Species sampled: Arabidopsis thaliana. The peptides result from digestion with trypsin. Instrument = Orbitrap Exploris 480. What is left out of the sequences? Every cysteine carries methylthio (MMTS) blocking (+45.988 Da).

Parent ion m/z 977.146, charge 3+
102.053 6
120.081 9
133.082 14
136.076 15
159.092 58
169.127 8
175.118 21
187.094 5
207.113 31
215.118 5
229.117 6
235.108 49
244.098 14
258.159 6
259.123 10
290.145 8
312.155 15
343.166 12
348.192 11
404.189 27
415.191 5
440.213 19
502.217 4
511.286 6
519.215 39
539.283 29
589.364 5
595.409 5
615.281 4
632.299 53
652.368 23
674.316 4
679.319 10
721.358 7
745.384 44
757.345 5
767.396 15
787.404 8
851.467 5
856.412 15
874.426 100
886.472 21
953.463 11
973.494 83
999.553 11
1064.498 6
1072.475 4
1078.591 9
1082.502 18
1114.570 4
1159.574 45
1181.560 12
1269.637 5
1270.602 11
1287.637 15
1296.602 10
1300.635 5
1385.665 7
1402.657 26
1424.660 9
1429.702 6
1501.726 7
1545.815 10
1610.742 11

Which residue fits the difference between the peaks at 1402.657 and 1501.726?
They sit 99.069 apart, and that matches valine (V) (residue mass 99.068).

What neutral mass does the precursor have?
By the relation M = (m/z − 1.00728) × 3, M is 2928.416 Da.

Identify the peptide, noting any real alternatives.
AYIPVDQVINGEEVDQWVEILDNDR [99%]

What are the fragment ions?
immonium Y at 136.076, immonium W at 159.092, y1 at 175.118, a2 at 207.113, int. EV at 229.117, b2 at 235.108, y2 at 290.145, int. PVD at 312.155, b3 at 348.192, y3 at 404.189, int. PVDQ at 440.213, y4 at 519.215, int. PVDQV at 539.283, y5 at 632.299, int. PVDQVI at 652.368, y6 at 745.384, b7 at 787.404, y7-H2O at 856.412, y7 at 874.426, b8 at 886.472, y24³⁺ at 953.463, y8 at 973.494, b9 at 999.553, y9 at 1159.574, y10-NH3 at 1270.602, y10 at 1287.637, y11 at 1402.657, y24²⁺ at 1429.702, y12 at 1501.726